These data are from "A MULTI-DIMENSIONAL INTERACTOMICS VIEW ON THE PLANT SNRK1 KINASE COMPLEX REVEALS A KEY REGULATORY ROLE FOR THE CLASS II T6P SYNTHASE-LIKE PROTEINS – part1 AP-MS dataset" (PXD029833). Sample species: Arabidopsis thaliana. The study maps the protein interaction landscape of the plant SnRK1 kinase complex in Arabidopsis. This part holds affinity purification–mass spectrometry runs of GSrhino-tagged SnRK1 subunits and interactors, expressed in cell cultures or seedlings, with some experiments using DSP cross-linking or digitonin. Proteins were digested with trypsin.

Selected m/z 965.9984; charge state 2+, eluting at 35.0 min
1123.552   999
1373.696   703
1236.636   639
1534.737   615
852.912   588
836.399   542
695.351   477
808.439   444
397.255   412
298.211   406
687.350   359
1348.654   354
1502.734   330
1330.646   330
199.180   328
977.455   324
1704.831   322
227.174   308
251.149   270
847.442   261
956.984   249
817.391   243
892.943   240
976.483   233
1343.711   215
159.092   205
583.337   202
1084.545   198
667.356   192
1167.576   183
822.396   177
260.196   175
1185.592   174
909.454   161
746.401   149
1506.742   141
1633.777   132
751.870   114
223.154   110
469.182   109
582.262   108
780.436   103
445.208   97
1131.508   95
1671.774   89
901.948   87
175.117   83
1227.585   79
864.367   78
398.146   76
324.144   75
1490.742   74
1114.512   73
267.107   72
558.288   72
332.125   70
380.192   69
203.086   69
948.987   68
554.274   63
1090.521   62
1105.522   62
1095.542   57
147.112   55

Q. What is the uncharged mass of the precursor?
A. Multiplying (m/z − 1.00728) by 2 gives a neutral mass of 1929.982 Da.

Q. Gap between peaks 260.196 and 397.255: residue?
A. Difference 137.059, in line with histidine (H) (residue mass 137.059).

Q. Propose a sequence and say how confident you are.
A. LIAMEHLFETYWHLK
Probability correct: 0.99
Other candidates: none

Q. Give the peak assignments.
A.
y1 +K: 147.112
y2 +L: 260.196
y3 +H: 397.255
y4 +W: 583.337
y5 +Y: 746.401
y6 +T: 847.442
y7 +E: 976.483
y8 +F: 1123.552
y9 +L: 1236.636
y10 +H: 1373.696
y10^2: 687.350
y11 +E: 1502.734
y11^2: 751.870
y12 +M: 1633.777
y12^2: 817.391
y13^2 +A: 852.912
y14^2 +I: 909.454
b2 +LI: 227.174
b3 +A: 298.211
b5 +ME: 558.288
b6 +H: 695.351
b7 +L: 808.439
b9 +FE: 1084.545
b10 +T: 1185.592
b11 +Y: 1348.654
b12 +W: 1534.737
b13^2 +H: 836.399
b14^2 +L: 892.943
b10-18: 1167.576
b11-18: 1330.646
a2: 199.180
a6: 667.356
a7: 780.436
a12: 1506.742
parent-18^2: 956.984
int AM: 203.086
int HL-28: 223.154
int HL: 251.149
int EH: 267.107
int WH: 324.144
int AME: 332.125
int EHL: 380.192
int MEH: 398.146
int IAME: 445.208
int AMEH: 469.182
Imm-W: 159.092

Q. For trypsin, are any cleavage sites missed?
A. None were missed.

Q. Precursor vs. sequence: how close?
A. Calc. m/z 965.9978, error +0.6 ppm.